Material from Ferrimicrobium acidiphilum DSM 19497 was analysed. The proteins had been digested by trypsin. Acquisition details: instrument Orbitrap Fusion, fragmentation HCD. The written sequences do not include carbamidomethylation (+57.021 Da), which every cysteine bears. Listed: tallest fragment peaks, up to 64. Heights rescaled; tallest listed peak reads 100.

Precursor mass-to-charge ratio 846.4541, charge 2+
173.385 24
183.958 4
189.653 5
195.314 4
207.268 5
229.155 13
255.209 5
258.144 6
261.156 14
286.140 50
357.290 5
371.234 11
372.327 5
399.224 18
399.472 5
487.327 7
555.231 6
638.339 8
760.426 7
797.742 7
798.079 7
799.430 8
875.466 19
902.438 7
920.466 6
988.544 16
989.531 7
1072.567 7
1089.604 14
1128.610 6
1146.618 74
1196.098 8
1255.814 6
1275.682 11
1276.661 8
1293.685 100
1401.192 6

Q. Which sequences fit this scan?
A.
1) GDLIFGTIDSWLINK (99%)

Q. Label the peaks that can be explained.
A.
- 1293.685: y11
- 1146.618: y10
- 286.140: b3
- 875.466: y7
- 399.224: b4
- 988.544: y8
- 1089.604: y9
- 261.156: y2
- 1275.682: y11-H2O
- 1276.661: y11-NH3
- 799.430: b8-H2O
- 638.339: y11-H2O(2+)
- 487.327: y4
- 760.426: y6
- 1072.567: y9-NH3
- 1128.610: y10-H2O
- 258.144: a3

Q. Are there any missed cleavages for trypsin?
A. No.

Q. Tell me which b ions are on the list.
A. b3 and b4.